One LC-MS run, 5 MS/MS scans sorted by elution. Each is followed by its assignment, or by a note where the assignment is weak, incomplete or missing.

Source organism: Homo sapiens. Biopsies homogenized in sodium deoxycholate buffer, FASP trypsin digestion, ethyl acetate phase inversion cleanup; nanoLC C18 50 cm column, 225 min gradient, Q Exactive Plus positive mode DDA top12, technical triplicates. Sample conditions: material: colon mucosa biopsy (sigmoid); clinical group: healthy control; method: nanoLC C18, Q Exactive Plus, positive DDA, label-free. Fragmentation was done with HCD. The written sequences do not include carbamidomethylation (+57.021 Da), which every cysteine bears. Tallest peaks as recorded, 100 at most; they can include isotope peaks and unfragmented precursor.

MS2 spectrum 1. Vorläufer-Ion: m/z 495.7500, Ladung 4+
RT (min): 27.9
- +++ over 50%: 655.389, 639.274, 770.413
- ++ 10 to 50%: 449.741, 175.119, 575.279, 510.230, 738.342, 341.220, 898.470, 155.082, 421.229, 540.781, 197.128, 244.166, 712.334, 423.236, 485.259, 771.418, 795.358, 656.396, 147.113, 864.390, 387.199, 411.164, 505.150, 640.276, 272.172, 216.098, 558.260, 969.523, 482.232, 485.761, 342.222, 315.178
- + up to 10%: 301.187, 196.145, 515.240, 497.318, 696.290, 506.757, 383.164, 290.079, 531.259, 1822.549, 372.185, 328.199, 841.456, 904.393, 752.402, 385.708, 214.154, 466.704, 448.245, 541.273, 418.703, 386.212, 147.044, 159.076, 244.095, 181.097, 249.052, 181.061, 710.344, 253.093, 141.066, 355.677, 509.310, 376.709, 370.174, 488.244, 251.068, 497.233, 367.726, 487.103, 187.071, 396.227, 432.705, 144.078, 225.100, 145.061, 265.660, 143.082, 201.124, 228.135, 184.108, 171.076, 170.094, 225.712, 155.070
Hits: {"GTDHVEVGSQAGADGTRPPK at M+1": "90%"}
Modifications: none; Molecular formula: C81H131N27O31; Share of listed intensity explained: 60%
Interpreted peaks: b2-H2O = 141.07, int(GS) = 145.06, y1 = 147.11, b2 = 159.08, int(AD) = 187.07, int(SQ) = 216.10, int(DH-CO) = 225.10, int(GAD) = 244.10, y2 = 244.17, int(DH) = 253.09, int(GTR) = 315.18, y6 2+ = 328.20, y3 = 341.22, y3 isotope = 342.22, int(VGSQ) = 372.19, y7-H2O 2+ = 376.71, a4 = 383.16, y7 2+ = 385.71, y7 2+ isotope = 386.21, b4 = 411.16, y8 2+ = 421.23, y9 2+ = 449.74, y10 2+ = 485.26, y10 2+ isotope = 485.76, b5 = 510.23, y11-NH3 2+ = 540.78, b6 = 639.27, b6 isotope = 640.28, y6 = 655.39, y6 isotope = 656.40, a7 = 710.34, b7 = 738.34, y7-H2O = 752.40, y7 = 770.41, y7 isotope = 771.42, b8 = 795.36, y8 = 841.46, b9-H2O = 864.39, y9 = 898.47, y10 = 969.52

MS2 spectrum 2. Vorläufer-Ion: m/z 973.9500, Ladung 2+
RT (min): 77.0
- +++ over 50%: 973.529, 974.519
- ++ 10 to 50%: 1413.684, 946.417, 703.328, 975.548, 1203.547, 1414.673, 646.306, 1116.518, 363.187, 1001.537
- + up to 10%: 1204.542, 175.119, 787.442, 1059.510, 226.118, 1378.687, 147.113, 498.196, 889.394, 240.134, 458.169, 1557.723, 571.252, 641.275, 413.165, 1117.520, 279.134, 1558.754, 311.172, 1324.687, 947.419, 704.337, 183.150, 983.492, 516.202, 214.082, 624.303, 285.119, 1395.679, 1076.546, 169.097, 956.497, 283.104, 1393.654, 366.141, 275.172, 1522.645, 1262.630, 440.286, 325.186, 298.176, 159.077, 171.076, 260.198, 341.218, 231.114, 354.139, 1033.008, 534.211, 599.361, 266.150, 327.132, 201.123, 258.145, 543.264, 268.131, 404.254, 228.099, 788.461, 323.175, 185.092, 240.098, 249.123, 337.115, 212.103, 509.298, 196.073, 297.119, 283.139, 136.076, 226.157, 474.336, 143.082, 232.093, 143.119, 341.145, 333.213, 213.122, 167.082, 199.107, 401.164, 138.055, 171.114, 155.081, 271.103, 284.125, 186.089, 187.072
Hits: {"SGSSAGSPLSGLGGEGPGESEK": "99%"}
Modifications: none; Molecular formula: C78H127N23O35; Share of listed intensity explained: 36%
Interpreted peaks: int(GL-CO) = 143.12, y1 = 147.11, int(GP) = 155.08, int(SA) = 159.08, int(SP-H2O) = 167.08, int(GL) = 171.11, int(SP) = 185.09, int(GE) = 187.07, int(LS) = 201.12, int(GPG) = 212.10, b3-H2O = 214.08, b3 = 232.09, y2-H2O = 258.15, int(EGP) = 284.13, int(SPL) = 298.18, int(GEGP) = 341.15, y3 = 363.19, b7-H2O = 516.20, b7 = 534.21, y6 = 646.31, y7 = 703.33, y7 isotope = 704.34, y9 = 889.39, y10 = 946.42, y10 isotope = 947.42, b12-H2O = 983.49, y11 = 1059.51, y12 = 1116.52, y12 isotope = 1117.52, y13 = 1203.55, y13 isotope = 1204.54, y15-H2O = 1395.68, y15 = 1413.68, y17 = 1557.72

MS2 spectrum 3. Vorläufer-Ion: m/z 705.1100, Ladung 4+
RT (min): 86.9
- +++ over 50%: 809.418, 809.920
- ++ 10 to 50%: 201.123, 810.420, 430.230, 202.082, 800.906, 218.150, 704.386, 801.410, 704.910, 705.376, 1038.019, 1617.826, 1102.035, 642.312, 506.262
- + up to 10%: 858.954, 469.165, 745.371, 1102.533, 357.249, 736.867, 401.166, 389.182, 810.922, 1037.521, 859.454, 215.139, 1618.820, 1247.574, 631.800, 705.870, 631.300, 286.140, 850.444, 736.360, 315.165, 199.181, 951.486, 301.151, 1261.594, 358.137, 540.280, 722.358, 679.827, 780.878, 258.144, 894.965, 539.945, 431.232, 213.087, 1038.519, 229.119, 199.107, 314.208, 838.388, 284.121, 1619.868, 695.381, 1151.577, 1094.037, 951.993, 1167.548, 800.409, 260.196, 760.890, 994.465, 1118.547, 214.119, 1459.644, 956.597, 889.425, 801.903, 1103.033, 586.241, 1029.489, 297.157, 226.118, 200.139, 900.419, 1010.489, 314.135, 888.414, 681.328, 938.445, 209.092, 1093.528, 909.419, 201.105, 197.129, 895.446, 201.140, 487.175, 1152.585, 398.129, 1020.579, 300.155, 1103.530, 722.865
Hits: {"SLLSNVEGDNAVPMQHNNRPTQPLKG at M+1": "90%"}
Modifications: none; Molecular formula: C118H194N38O40S; Share of listed intensity explained: 61%
Interpreted peaks: int(VP) = 197.13, int(PT) = 199.11, b2 = 201.12, int(SN) = 202.08, int(NV) = 214.12, int(QP) = 226.12, int(VE) = 229.12, int(VEG) = 286.14, int(LSN-H2O) = 297.16, int(SNV) = 301.15, b3 = 314.21, int(LSN) = 315.17, int(GDNA) = 358.14, int(VEGD) = 401.17, y14 3+ = 539.95, y14 3+ isotope = 540.28, y12 2+ = 695.38, y13 2+ = 760.89, b8 = 800.41, y14-NH3 2+ = 800.91, y14-NH3 2+ isotope = 801.41, y14 2+ = 809.42, y14 2+ isotope = 809.92, y14 2+ 2nd isotope = 810.42, y14 2+ 3rd isotope = 810.92, b16-NH3 2+ = 838.39, y15-NH3 2+ = 850.44, y15 2+ = 858.95, y15 2+ isotope = 859.45, y17 2+ = 951.49, y17 2+ isotope = 951.99, b10 = 1029.49, y19 2+ = 1037.52, y19 2+ isotope = 1038.02, y19 2+ 2nd isotope = 1038.52, y20-NH3 2+ = 1093.53, y20-NH3 2+ isotope = 1094.04, y20 2+ = 1102.04, y20 2+ isotope = 1102.53, y20 2+ 2nd isotope = 1103.03, y20 2+ 3rd isotope = 1103.53, y21 2+ = 1151.58, y14 = 1617.83, y14 isotope = 1618.82

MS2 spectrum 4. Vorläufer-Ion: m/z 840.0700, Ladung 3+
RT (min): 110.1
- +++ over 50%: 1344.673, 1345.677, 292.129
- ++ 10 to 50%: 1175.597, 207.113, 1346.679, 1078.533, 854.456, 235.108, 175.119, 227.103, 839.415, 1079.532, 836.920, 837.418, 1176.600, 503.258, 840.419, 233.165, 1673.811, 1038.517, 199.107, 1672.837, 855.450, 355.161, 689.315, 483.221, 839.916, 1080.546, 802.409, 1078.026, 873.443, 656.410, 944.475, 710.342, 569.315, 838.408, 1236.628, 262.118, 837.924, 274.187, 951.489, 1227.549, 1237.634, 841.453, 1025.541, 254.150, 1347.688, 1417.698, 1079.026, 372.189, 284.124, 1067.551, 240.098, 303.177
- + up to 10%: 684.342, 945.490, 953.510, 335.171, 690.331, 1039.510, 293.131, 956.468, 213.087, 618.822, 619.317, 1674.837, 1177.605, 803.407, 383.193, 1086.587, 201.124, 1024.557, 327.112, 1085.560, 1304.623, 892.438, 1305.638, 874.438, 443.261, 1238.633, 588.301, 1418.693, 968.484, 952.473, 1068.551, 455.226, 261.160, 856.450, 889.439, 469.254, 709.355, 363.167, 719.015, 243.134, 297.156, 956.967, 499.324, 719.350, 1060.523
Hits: {"SFGAPEQQPSALEHSIQYSGEVR at M+1": "80%", "anything else": "20%"}
Interpreted peaks: y1 = 175.12, a2 = 207.11, b2 = 235.11, y2 = 274.19, b3 = 292.13, b3 isotope = 293.13, a4 = 335.17, int(PEQ) = 355.16, b4 = 363.17, int(PEQQ) = 483.22, y10 2+ = 588.30, y12 2+ = 709.36, y6 = 710.34, y15 2+ = 836.92, y15 2+ isotope = 837.42, y15 2+ 2nd isotope = 837.92, y7 = 838.41, y7 isotope = 839.42, y7 2nd isotope = 840.42, y16-NH3 2+ = 892.44, y8 = 951.49, y17-NH3 2+ = 956.47, y17-NH3 2+ isotope = 956.97, y9 = 1038.52, y19 2+ = 1078.03, y19 2+ isotope = 1078.53, y19 2+ 2nd isotope = 1079.03, y19 2+ 3rd isotope = 1079.53, y10 = 1175.60, y10 isotope = 1176.60, y10 2nd isotope = 1177.61, y11 = 1304.62, y12 = 1417.70, y12 isotope = 1418.69, y15 = 1672.84

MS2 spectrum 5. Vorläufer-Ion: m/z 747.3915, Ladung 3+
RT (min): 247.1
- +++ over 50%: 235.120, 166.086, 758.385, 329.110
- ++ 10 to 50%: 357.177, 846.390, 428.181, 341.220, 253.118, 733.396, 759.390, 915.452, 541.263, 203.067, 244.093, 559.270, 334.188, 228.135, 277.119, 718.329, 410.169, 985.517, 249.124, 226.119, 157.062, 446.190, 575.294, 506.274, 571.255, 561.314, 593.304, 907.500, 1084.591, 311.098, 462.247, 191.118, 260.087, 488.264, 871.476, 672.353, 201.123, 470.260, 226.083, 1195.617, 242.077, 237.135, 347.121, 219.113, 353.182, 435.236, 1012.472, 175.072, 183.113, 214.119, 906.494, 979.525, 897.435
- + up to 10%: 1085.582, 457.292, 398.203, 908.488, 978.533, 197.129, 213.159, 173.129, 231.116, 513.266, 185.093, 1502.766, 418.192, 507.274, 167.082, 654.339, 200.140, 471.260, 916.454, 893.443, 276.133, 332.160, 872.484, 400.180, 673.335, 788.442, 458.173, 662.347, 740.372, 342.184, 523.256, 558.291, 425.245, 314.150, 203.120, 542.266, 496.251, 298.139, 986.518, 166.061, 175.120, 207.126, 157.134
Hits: {"SDGSVLLNQ[Deamidated]LQVNLPHVTASF": "50%", "SDGSVLLN[Deamidated]QLQVNLPHVTASF": "45%"}
Localization is not certain.
Interpreted peaks, taking the likeliest candidate: y1 = 166.09, a2 = 175.07, b2 = 203.07, b3-H2O = 242.08, y2 = 253.12, b3 = 260.09, b4-H2O = 329.11, int(PHV) = 334.19, int(LLN) = 341.22, b4 = 347.12, int(LNQ[Deamidated]) = 357.18, a5 = 418.19, b5-H2O = 428.18, int(PHVT) = 435.24, b5 = 446.19, int(NLPH) = 462.25, int(LLNQ[Deamidated]) = 470.26, int(PHVTA) = 506.27, int(PHVTA) isotope = 507.27, b6-H2O = 541.26, b6-H2O isotope = 542.27, b6 = 559.27, int(PHVTAS) = 593.30, b7-H2O = 654.34, b7 = 672.35, y7-H2O = 740.37, y7 = 758.39, y7 isotope = 759.39, y8 = 871.48, y8 isotope = 872.48, b9-H2O = 897.44, b17 2+ = 908.49, b9 = 915.45, b9 isotope = 916.45, y9 = 985.52, y9 isotope = 986.52, y10 = 1084.59, y11-NH3 = 1195.62